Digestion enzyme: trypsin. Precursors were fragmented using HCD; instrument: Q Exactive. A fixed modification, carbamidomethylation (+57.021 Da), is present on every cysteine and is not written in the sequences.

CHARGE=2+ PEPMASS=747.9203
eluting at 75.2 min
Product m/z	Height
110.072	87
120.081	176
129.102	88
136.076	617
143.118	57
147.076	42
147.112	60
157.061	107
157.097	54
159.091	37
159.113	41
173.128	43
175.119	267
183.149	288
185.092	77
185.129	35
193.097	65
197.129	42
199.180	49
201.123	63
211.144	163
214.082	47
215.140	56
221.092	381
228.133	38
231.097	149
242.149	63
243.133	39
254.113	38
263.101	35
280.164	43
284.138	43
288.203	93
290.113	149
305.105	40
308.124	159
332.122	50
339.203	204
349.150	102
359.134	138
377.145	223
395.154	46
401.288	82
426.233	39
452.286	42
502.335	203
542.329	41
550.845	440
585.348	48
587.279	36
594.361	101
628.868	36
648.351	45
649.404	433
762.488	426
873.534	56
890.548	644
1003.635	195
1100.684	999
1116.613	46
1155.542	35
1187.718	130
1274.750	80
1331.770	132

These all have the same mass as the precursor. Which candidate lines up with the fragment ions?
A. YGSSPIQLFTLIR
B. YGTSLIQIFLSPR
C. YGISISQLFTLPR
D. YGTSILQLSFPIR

Option: A; peptide: YGSSPIQLFTLIR.

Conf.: 99%
Assigned peaks: 175.12 = y(1) | 288.20 = y(2) | 401.29 = y(3) | 502.34 = y(4) | 649.40 = y(5) | 762.49 = y(6) | 890.55 = y(7) | 1003.64 = y(8) | 1100.68 = y(9) | 550.85 = y(9)^2+ | 1187.72 = y(10) | 594.36 = y(10)^2+ | 1274.75 = y(11) | 1331.77 = y(12) | 221.09 = b(2) | 308.12 = b(3) | 395.15 = b(4) | 542.33 = y(9)-NH3^2+ | 628.87 = y(11)-H2O^2+ | 290.11 = b(3)-H2O | 377.15 = b(4)-H2O | 587.28 = b(6)-H2O | 193.10 = a(2) | 157.10 = int(SP-CO) | 183.15 = int(PI-CO) | 185.09 = int(SP) | 197.13 = int(TL-H2O) | 211.14 = int(PI) | 215.14 = int(TL) | 242.15 = int(IQ) | 339.20 = int(PIQ) | 426.23 = int(SPIQ) | 452.29 = int(PIQL) | 120.08 = Imm-F | 136.08 = Imm-Y